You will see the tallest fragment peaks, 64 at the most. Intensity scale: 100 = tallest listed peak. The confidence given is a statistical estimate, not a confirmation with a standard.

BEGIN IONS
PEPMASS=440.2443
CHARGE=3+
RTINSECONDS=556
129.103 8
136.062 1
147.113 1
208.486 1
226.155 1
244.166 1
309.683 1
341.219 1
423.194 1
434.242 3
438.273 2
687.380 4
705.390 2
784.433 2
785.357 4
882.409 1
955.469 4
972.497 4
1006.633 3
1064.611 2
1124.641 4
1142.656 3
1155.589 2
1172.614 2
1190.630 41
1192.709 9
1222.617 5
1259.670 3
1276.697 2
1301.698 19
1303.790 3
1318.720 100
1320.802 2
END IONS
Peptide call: RRATESRDLSK 90%
PTMs: none
Formula: C52H95N21O19
Calculated mass: 1317.7113 Da
Precursor error: -0.2 ppm
Source protein: Protein strawberry notch homolog 2 (SBNO2, Q9Y2G9)
Species: Homo sapiens
Fragment matches: 147.113 -> y1 +K, 309.683 -> y5^2+, 705.390 -> y6 +S, 972.497 -> b8, 1172.614 -> b10 +LS, 129.103 -> y1-18, 687.380 -> y6-18, 955.469 -> b8-17, 1155.589 -> b10-17, 434.242 -> precursor-18^3+, 1318.720 -> precursor

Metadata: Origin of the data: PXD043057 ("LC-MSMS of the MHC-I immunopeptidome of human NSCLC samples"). Biological source: Homo sapiens. The sample: material: lung tumor tissue; clinical group: non-small cell lung carcinoma; extract: MHC class I immunoprecipitation (W6/32), eluted peptides. The samples were not digested with a protease. The spectra were recorded on orbitrap.